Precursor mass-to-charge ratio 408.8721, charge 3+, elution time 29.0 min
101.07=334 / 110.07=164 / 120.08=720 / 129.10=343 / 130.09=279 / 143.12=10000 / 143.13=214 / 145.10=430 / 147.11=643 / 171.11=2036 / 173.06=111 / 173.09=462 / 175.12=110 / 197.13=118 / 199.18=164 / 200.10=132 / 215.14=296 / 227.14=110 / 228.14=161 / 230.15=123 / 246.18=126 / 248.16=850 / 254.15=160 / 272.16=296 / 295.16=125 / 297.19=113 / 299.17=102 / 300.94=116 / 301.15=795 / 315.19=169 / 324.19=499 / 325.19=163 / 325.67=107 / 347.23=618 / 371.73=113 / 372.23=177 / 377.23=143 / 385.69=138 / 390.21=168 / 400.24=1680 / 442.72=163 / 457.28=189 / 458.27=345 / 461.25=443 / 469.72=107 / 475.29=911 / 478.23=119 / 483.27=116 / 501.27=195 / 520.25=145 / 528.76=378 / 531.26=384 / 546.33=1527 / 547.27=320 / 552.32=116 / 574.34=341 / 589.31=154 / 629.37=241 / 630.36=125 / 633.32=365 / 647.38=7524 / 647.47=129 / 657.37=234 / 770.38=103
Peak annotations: y1 = 147.11, y2 = 246.18, y5 = 547.27, b5 = 531.26, y1-H2O = 129.10, y1-NH3 = 130.09, immonium F = 120.08
Ranking: {"TRSEGFGDEVK": "90%"}
Modified residues: none
Elemental formula: C51H81N15O20
Mass error: +13.2 ppm
Intensity explained: 7%
Backbone bonds with an ion: 4 of 10
Order not shown by the fragments: T1-G5, G7-E9

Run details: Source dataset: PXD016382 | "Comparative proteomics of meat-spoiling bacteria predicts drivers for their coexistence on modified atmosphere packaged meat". Experimental condition: material: bacterial cells; medium: meat simulation medium; time: exponential growth phase. Proteolysis was carried out with trypsin. Instrument = Q Exactive HF-X; fragmentation = HCD.